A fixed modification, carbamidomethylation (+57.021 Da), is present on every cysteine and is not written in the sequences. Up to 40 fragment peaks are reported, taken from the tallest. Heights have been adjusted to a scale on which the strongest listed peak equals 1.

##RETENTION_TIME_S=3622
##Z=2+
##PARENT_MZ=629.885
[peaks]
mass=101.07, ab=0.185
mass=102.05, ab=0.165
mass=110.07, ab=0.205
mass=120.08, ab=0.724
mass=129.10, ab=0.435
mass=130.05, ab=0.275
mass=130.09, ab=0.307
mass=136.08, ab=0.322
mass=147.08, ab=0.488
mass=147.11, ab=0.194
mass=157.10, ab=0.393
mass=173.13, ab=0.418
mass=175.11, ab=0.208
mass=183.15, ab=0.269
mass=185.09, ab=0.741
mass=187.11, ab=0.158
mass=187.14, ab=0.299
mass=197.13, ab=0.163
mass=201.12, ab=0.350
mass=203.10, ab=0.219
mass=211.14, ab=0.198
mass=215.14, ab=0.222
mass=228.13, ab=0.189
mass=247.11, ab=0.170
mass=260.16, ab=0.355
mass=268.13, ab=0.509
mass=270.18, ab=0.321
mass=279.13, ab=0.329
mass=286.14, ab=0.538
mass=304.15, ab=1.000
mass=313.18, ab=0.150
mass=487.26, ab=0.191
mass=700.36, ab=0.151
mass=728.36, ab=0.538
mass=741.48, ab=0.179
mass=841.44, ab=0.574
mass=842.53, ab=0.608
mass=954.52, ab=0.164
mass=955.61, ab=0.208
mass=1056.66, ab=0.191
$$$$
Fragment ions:
y1 147.11
y7 741.48
y8 842.53
y9 955.61
y10 1056.66
b2 203.10
b3 304.15
y1-H2O 129.10
y1-NH3 130.09
b2-H2O 185.09
b3-H2O 286.14
a2 175.11
Best candidate: TTTITIPLLGTK [0.90]
PTMs: none
Elemental formula: C57H103N13O18
Calculated monoisotopic mass: 1257.7544 Da
Explained intensity: 36%
Bond coverage: 5 of 11
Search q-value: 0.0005
Measured neutral mass: 1257.755 Da
Specificity: one end was not made by the enzyme
Order not shown by the fragments: I6-T11

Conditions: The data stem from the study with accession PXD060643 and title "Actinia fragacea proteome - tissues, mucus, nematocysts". The sample was prepared from Actinia fragacea. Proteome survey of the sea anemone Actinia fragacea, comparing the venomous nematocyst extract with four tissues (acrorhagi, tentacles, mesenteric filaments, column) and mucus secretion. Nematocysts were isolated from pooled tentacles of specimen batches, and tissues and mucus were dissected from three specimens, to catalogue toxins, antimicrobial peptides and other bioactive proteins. Experimental condition: extract: SDT buffer protein extract, trypsin digest. Enzyme: trypsin. Mass spectrometer: Q Exactive HF.